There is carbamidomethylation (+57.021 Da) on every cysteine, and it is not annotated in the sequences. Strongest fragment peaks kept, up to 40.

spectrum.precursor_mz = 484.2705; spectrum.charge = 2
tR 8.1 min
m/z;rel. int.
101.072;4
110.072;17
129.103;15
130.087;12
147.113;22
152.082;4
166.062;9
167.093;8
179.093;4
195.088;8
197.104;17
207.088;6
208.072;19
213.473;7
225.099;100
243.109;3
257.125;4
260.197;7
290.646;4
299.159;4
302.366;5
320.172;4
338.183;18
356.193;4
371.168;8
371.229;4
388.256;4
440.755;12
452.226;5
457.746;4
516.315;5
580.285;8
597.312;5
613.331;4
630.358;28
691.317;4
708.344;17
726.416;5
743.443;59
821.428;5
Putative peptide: SHLNQQIK, probability 0.99
Modified residues: none | Formula: C41H70N14O13 | Calculated monoisotopic mass: 966.5247 Da | Intensity explained: 84% | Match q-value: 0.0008 | Order not fixed by the main ion series: none
Labelled peaks: 101.07 is Q immonium | 110.07 is H immonium | 129.10 is y1-H2O | 130.09 is y1-NH3 | 147.11 is y1 | 197.10 is a2 | 207.09 is b2-H2O | 225.10 is b2 | 243.11 is int. NQ | 257.13 is int. QQ | 260.20 is y2 | 290.65 is b5 2+ | 320.17 is b3-H2O | 338.18 is b3 | 356.19 is int. LNQ | 371.17 is int. NQQ | 371.23 is y3-NH3 | 388.26 is y3 | 440.76 is y7 2+ | 452.23 is b4 | 516.32 is y4 | 580.29 is b5 | 613.33 is y5-NH3 | 630.36 is y5 | 691.32 is b6-NH3 | 708.34 is b6 | 726.42 is y6-NH3 | 743.44 is y6 | 821.43 is b7

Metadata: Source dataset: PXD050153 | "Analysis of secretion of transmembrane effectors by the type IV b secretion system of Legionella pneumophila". The sample was sourced from Legionella pneumophila. The protein sample was treated with trypsin for digestion. Note that the data were acquired on Q Exactive with HCD fragmentation.